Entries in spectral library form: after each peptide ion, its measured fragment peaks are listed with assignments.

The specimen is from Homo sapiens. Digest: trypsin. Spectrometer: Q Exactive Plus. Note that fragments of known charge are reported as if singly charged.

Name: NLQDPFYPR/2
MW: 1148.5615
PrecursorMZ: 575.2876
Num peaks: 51
101.07 10 immonium Q
110.07 3
111.44 4
120.08 20 immonium F
129.10 31
136.08 19 immonium Y
147.11 5
155.12 4
158.63 15
159.09 4
161.00 3
169.06 3
175.12 9 y1
183.11 6
200.14 67 a2
214.06 3
216.49 5
219.15 8
228.13 6 b2
229.10 32
236.46 3
244.09 4 internal-QD
247.14 11
272.17 9 y2
339.17 4 b3-NH3
340.18 7 y5++
356.19 5 b3
373.19 4
383.45 4
385.15 17
409.44 7
430.24 4
472.78 3
482.15 4
499.78 19
500.75 4
529.31 10
554.25 5
558.25 4
563.82 15
613.36 6
634.48 14
669.90 10
679.35 100 y5
776.47 7
794.38 24 y6
922.44 33 y7
998.53 7
1045.49 11
1148.65 24
1152.55 6
Match confidence: 99%

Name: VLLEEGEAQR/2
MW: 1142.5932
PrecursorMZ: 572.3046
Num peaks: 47
110.07 4
115.09 2
122.08 6
129.10 10
132.08 2
132.31 2
133.04 2
141.10 9
147.11 2
150.73 1
158.63 8
169.10 2
175.12 4 y1
185.16 58 a2
199.18 3
213.16 58 b2
215.14 5 internal-LE-CO
216.40 2
230.10 4
243.13 13 internal-LE
259.10 2
326.24 4 b3
329.13 4
355.05 2
374.22 2 y3
409.49 4
409.73 2
445.34 2
455.28 3 b4
466.27 7
523.26 2
542.27 3 y5-H2O
560.28 25 y5
564.28 3
634.56 3
689.32 38 y6
763.13 2
774.37 2
818.36 62 y7
821.40 2
822.40 2
900.48 4
931.44 81 y8
1044.52 3 y9
1313.68 44
1384.72 68
1544.75 100
Match confidence: 99%

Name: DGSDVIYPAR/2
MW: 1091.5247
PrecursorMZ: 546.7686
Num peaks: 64
101.07 2
120.08 2
127.09 29
129.10 5
136.08 4 immonium Y
143.12 1
145.06 7 a2
147.11 1
158.76 2
173.06 15 b2
175.12 7 y1
183.01 3
185.16 2 internal-VI-CO
187.11 4 internal-DV-CO
199.18 4
201.12 2
203.07 1 internal-SD
210.02 6
213.16 1 internal-VI
214.08 3
215.10 3 internal-DV
226.12 3
232.09 4 a3
240.17 10
242.08 5 b3-H2O
260.09 13 b3
268.16 4
272.17 2
282.18 1
284.12 2 internal-SDV-H2O
302.13 4 internal-SDV
314.13 4
326.18 3 y3-NH3
331.16 2
335.98 3
339.09 3
343.21 32 y3
357.10 14 b4-H2O
375.11 29 b4
428.17 6
429.16 5
446.19 12 a5
456.17 7 b5-H2O
474.18 18 b5
506.27 73 y4
564.26 4
569.25 3 b6-H2O
587.26 2 b6
619.35 100 y5
635.01 2
685.84 9
706.83 1
718.42 27 y6
762.35 1
762.86 1
833.45 24 y7
908.42 5
920.47 4 y8
1071.49 6
1170.56 2
1257.59 10
1371.67 5
1427.77 5
1483.76 3
Match confidence: 99%

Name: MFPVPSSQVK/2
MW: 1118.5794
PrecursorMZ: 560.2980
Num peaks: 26
104.05 5 immonium M
110.07 1
120.08 5 immonium F
129.10 2 y1-H2O
136.08 2
147.11 2 y1
169.13 37 internal-PV-CO
197.13 24 internal-PV
199.18 4
206.10 9
227.18 1
251.12 39 a2
279.12 11 b2
376.17 3 b3
400.18 2 internal-PSSQ
499.25 4 internal-PSSQV
548.31 1 y5
627.34 2 y6-H2O
645.36 100 y6
695.37 3
744.43 5 y7
841.48 56 y8
892.41 5
988.54 5 y9
1102.54 2
1118.57 7
Match confidence: 99%